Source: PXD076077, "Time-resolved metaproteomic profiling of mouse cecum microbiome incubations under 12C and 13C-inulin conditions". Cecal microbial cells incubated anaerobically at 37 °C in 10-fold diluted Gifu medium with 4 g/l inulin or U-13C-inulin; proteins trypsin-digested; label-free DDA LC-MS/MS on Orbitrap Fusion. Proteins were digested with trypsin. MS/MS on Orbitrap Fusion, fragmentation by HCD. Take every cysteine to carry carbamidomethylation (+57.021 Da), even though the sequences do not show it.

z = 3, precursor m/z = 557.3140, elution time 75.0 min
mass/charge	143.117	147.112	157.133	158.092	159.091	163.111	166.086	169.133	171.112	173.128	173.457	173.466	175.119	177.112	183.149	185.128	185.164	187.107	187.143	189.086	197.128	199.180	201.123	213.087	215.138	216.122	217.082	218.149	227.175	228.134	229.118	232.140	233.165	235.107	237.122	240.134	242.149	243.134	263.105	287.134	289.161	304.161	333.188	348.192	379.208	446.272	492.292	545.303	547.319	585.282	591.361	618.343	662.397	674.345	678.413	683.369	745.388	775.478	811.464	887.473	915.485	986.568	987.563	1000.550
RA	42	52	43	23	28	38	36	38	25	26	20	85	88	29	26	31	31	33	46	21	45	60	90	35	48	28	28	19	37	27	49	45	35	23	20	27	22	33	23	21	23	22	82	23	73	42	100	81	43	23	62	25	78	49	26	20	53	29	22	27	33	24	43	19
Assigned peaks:
  158.092 y1-NH3
  175.119 y1
  199.180 a2
  227.175 b2
  232.140 y2
  379.208 y3
  492.292 y4
  591.361 y5
  662.397 y6
  683.369 b6
  775.478 y7
  987.563 y9
Potential peptides:
#1 LIDVQNPDLAVIFGR | confident, 99%
Monoisotopic mass: 1668.9199 Da
Precursor mass error: +0.2 ppm
Backbone bonds with an ion: 9 of 14
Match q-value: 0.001
Observed mass: 1668.920 Da
Order taken from the database: D3-N6, P7-D8
Another precursor seems to contribute: IGIASQALGLAEGALER [z=3] - b2 171.112, y2 304.161, y5 545.303, y6 674.345, y7 745.388, b9 811.464, y9 915.485